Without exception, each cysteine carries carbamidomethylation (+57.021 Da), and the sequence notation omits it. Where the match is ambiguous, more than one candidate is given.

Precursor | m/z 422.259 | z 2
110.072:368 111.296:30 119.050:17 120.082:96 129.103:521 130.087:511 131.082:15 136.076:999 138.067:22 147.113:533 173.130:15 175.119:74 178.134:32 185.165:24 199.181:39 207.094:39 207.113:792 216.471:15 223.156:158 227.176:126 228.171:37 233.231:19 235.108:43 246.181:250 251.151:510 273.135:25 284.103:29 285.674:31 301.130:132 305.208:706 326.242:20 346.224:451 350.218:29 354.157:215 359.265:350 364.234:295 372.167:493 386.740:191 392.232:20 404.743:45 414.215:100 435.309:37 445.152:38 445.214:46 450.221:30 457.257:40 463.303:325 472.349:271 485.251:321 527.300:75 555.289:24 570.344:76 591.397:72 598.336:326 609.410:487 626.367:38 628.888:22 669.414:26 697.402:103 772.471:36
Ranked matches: {"AYHLLVK": "almost certain, 99%"}
PTMs: none | Share of listed intensity explained: 88% | Backbone bonds with an ion: 6 of 6 | Protein match: Methionine synthase (MTR, Q99707) | Protein positions: 519-525 | Organism: Homo sapiens | Observed mass: 842.503 Da | Stretches of unproven order: none
Ions assigned:
mz,ion
136.076,immonium Y
207.113,a2
305.208,y5++
147.113,y1
129.103,y1-H2O
130.087,y1-NH3
251.151,int. HL
372.167,b3
609.410,y5
110.072,immonium H
359.265,y3
598.336,b5
463.303,int. HLLV
485.251,b4
364.234,int. HLL
472.349,y4
246.181,y2
354.157,b3-H2O
386.740,y6++
223.156,int. HL-CO
301.130,int. YH
227.176,int. LL
697.402,b6
414.215,int. YHL
570.344,a5
527.300,int. YHLL
235.108,b2
457.257,a4
199.181,int. LL-CO
228.171,y2-H2O
772.471,y6
273.135,int. YH-CO
326.242,int. LLV

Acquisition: The sample material stems from Homo sapiens. Digestion was done with trypsin. The experiment used HCD for fragmentation.